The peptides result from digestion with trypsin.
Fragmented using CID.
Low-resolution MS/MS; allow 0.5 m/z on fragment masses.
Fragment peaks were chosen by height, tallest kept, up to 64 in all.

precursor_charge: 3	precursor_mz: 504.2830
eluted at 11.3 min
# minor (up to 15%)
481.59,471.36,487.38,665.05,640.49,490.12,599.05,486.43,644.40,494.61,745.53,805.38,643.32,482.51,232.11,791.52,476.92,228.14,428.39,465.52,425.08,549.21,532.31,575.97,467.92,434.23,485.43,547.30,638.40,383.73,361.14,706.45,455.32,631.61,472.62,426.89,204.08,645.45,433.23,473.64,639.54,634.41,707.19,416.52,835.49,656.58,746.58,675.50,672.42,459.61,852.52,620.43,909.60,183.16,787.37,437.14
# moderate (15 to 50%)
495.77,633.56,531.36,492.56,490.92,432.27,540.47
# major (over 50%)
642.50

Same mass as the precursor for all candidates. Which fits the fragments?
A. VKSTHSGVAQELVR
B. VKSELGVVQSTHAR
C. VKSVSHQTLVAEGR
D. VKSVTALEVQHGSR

The peptide is VKSVSHQTLVAEGR (C). Matching b and y ions: 8 for A, 5 for B, 19 for C and 5 for D.

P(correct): 99%
Peaks accounted for: y12^2+ (642.50) | y12-H2O^2+ (633.56) | y5 (531.36) | b9^2+ (490.92) | y4 (432.27) | b10^2+ or y10-H2O^2+ (540.47) | y13^3+ (471.36) | b12^2+ (640.49) | y11^2+ (599.05) | y6 (644.40) | y7 (745.53) | y2 (232.11) | b2 (228.14) | y5 M+1 (532.31) | b11^2+ (575.97) | b8^2+ (434.23) | b6 (638.40) | b7^2+ (383.73) | y3 (361.14) | y13^2+ (706.45) | y6 M+1 (645.45) | y4 M+1 (433.23) | y7 M+1 (746.58)